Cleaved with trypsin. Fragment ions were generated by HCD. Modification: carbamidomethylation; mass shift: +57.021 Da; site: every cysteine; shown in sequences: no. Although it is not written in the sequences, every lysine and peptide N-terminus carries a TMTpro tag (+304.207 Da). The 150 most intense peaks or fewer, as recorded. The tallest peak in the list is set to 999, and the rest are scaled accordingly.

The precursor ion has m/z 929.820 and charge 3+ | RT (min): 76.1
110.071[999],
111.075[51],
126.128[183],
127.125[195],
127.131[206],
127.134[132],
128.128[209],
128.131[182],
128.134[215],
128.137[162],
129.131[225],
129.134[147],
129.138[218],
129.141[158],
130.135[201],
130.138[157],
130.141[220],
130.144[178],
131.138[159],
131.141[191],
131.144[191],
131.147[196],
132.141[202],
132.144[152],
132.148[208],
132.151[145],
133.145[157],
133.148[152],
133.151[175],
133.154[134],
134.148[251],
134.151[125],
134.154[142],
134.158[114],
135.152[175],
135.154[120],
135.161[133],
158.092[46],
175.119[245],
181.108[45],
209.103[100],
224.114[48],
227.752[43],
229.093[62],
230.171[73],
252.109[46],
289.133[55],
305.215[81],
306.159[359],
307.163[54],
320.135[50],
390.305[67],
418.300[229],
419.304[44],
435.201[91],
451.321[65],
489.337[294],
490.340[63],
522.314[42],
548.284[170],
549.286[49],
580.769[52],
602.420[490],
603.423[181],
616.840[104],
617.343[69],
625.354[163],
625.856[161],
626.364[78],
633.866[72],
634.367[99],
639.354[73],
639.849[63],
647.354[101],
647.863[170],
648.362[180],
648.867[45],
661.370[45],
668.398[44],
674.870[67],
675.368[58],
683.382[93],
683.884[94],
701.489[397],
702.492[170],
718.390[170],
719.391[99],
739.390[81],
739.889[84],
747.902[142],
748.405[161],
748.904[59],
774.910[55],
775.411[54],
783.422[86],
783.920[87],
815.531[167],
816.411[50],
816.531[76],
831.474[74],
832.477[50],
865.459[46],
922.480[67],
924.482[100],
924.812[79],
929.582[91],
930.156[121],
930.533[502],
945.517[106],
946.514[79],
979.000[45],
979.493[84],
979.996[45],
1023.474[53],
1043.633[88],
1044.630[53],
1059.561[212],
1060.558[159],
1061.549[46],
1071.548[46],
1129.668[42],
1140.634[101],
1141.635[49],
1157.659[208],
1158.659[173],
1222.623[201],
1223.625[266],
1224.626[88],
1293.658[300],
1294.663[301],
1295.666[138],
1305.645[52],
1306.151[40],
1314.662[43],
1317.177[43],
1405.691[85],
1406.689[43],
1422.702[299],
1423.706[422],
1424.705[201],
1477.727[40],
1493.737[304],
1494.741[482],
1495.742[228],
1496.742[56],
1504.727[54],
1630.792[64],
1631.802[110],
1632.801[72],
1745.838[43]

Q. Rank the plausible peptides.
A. LALVNNNNHAEAYNNLAVLEMR
P(correct): 99%

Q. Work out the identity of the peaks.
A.
* 175.119 = y1
* 306.159 = y2
* 435.201 = y3
* 548.284 = y4
* 647.354 = y5
* 718.390 = y6
* 831.474 = y7
* 945.517 = y8
* 1059.561 = y9
* 1222.623 = y10
* 1293.658 = y11
* 1422.702 = y12
* 1493.737 = y13
* 1630.792 = y14
* 418.300 = b1
* 489.337 = b2
* 602.420 = b3
* 701.489 = b4
* 815.531 = b5
* 1157.659 = b8
* 647.863 = b9++
* 683.382 = b10++
* 747.902 = b11++
* 783.422 = b12++
* 979.000 = b15++
* 158.092 = y1-NH3
* 289.133 = y2-NH3
* 1140.634 = b8-NH3
* 639.354 = b9-NH3++
* 674.870 = b10-NH3++
* 739.390 = b11-NH3++
* 774.910 = b12-NH3++
* 390.305 = a1
* 1129.668 = a8
* 181.108 = internal HA-CO
* 209.103 = internal HA
* 224.114 = internal NH-CO
* 229.093 = internal NN
* 252.109 = internal NH
* 110.071 = immonium H
* 305.215 = tag ion
* 126.128 = tag reporter
* 127.125 = tag reporter
* 127.131 = tag reporter
* 127.134 = tag reporter
* 128.128 = tag reporter
* 128.131 = tag reporter
* 128.134 = tag reporter
* 128.137 = tag reporter
* 129.131 = tag reporter
* 129.134 = tag reporter
* 129.138 = tag reporter
* 129.141 = tag reporter
* 130.135 = tag reporter
* 130.138 = tag reporter
* 130.141 = tag reporter
* 130.144 = tag reporter
* 131.138 = tag reporter
* 131.141 = tag reporter
* 131.144 = tag reporter
* 131.147 = tag reporter
* 132.141 = tag reporter
* 132.144 = tag reporter
* 132.148 = tag reporter
* 132.151 = tag reporter
* 133.145 = tag reporter
* 133.148 = tag reporter
* 133.151 = tag reporter
* 133.154 = tag reporter
* 134.148 = tag reporter
* 134.151 = tag reporter
* 134.154 = tag reporter
* 134.158 = tag reporter
* 135.152 = tag reporter
* 135.154 = tag reporter
* 135.161 = tag reporter
* 111.075 = immonium H 13C
* 307.163 = y2 13C
* 419.304 = b1 13C
* 490.340 = b2 13C
* 549.286 = y4 13C
* 603.423 = b3 13C
* 648.362 = b9++ 13C
* 648.867 = b9++ 13C2
* 675.368 = b10-NH3++ 13C
* 683.884 = b10++ 13C
* 702.492 = b4 13C
* 719.391 = y6 13C
* 739.889 = b11-NH3++ 13C
* 748.405 = b11++ 13C
* 748.904 = b11++ 13C2
* 775.411 = b12-NH3++ 13C
* 783.920 = b12++ 13C
* 816.531 = b5 13C
* 832.477 = y7 13C
* 946.514 = y8 13C
* 979.493 = b15++ 13C
* 979.996 = b15++ 13C2
* 1060.558 = y9 13C
* 1141.635 = b8-NH3 13C
* 1158.659 = b8 13C
* 1223.625 = y10 13C
* 1224.626 = y10 13C2
* 1294.663 = y11 13C
* 1295.666 = y11 13C2
* 1423.706 = y12 13C
* 1424.705 = y12 13C2
* 1494.741 = y13 13C
* 1495.742 = y13 13C2
* 1496.742 = y13 13C3
* 1631.802 = y14 13C
* 1632.801 = y14 13C2

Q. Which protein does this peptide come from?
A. Tetratricopeptide repeat protein 8 (TTC8, Q8TAM2), residues 448 to 469.

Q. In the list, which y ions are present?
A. y1, y2, y3, y4, y5, y6, y7, y8, y9, y10, y11, y12, y13 and y14.

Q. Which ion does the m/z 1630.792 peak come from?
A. Ion: y14. m/z: 1630.792. Corresponds to the last 14 residues (HAEAYNNLAVLEMR), charge 1+.

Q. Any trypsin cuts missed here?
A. No, none.